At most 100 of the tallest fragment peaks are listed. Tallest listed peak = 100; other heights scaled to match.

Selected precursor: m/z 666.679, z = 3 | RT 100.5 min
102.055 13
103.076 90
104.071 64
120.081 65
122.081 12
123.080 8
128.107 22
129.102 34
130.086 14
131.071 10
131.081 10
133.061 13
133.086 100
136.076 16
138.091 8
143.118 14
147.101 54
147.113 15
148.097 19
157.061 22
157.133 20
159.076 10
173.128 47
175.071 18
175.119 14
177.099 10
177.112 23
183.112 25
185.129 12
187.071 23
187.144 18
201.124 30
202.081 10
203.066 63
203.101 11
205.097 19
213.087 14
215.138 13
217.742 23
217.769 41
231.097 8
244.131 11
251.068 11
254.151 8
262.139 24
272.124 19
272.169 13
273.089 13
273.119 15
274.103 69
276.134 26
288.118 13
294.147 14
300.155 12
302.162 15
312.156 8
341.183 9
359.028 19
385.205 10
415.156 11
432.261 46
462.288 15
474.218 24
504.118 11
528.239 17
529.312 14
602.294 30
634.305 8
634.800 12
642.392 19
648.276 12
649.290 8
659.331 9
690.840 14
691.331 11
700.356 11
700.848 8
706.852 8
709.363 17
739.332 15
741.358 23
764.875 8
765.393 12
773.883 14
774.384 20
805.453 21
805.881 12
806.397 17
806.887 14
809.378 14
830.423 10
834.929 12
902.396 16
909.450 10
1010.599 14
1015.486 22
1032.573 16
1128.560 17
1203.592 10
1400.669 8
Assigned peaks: 102.06 [immonium E], 129.10 [y1-H2O+], 130.09 [y1-NH3+], 136.08 [immonium Y], 147.11 [y1+], 173.13 [a2+], 183.11 [b2-H2O+], 201.12 [b2+], 244.13 [y2-H2O+], 262.14 [y2+], 312.16 [b3-H2O+], 474.22 [y4+], 691.33 [y11-H2O++], 700.36 [y11++], 739.33 [y6+], 741.36 [y12-NH3++], 834.93 [y14++], 902.40 [y7+], 1015.49 [y8+], 1128.56 [y9+]
Match: VTEGLVD[Carbamidomethyl]VILYHQPDDK (medium, 70%)
Neutral mass: 1997.015 Da

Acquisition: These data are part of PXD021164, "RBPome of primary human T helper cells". Organism(s): Homo sapiens. The study maps RNA-binding proteins (the RBPome) of primary T helper cells by UV crosslinking followed by oligo-dT RNA interactome capture and orthogonal organic phase separation. This human RNA interactome capture subset compares UV-crosslinked with non-crosslinked CD4+ T cell blasts cultured under TH0 conditions from separate donors, plus one induced regulatory T cell sample. Recorded for this sample: material: CD4+ T helper cells (TH0 culture); treatment: UV crosslinking; extract: oligo-dT RNA interactome capture eluate, RNase treated. The peptides result from digestion with trypsin. Instrument and fragmentation method: Q Exactive HF, HCD.